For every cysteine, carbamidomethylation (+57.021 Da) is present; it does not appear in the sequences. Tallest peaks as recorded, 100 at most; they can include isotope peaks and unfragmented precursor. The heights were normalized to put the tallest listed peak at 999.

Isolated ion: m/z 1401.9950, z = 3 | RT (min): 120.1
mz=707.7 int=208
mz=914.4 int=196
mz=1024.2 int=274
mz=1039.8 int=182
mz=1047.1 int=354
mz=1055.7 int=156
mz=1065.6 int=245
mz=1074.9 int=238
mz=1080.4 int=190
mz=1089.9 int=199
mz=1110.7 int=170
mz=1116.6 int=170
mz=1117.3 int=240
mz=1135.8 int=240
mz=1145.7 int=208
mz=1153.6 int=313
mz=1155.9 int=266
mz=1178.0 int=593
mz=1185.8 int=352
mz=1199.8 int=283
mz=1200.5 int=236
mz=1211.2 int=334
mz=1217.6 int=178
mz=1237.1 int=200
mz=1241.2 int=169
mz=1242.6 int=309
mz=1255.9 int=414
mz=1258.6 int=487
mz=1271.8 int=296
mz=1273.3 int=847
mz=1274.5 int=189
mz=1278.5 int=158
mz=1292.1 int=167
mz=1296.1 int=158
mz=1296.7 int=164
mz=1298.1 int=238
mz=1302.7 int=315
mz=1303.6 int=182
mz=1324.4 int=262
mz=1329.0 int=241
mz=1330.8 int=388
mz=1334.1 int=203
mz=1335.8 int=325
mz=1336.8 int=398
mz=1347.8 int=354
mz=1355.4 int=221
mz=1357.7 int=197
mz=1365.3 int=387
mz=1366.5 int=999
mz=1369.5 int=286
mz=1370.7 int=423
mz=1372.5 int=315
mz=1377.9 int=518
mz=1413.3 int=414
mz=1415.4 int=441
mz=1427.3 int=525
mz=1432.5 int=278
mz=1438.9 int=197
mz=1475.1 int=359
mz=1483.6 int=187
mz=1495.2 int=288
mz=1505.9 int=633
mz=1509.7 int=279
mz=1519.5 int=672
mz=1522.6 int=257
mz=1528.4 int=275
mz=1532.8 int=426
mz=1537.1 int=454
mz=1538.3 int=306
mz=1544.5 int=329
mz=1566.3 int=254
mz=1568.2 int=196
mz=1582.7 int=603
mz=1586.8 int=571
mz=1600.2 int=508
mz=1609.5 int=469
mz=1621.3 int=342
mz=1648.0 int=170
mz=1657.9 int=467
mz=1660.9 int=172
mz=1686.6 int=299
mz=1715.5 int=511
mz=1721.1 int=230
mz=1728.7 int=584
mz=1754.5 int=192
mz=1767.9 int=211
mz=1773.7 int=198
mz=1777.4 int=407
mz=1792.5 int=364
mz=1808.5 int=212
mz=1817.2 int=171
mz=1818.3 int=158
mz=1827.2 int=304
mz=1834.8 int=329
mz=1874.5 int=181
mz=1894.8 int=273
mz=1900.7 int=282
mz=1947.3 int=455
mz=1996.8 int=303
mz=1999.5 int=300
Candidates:
1. M(ox)LGQTPTKEELDAIIEEVDEDGSGTIDFEEFLVMMVR isolated at M+1 (0.40)
2. M(ox)LGQ(deam)TPTKEELDAIIEEVDEDGSGTIDFEEFLVMMVR (0.20)
A deamidated peptide is hard to tell from a heavier isotope of the unmodified one.
Identified fragments (top candidate):
* 1153.6 = y9
* 1415.4 = y11
* 1686.6 = y14
* 1773.7 = y15
* 1330.8 = y23^2
* 1537.1 = y27^2
* 1296.1 = y34^3
* 1728.7 = b31^2
* 1834.8 = b33^2
* 1767.9 = b16-18

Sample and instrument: Protein digestion was performed with trypsin. Fragmentation method: CID. Expect fragment mass errors of up to 0.5 m/z.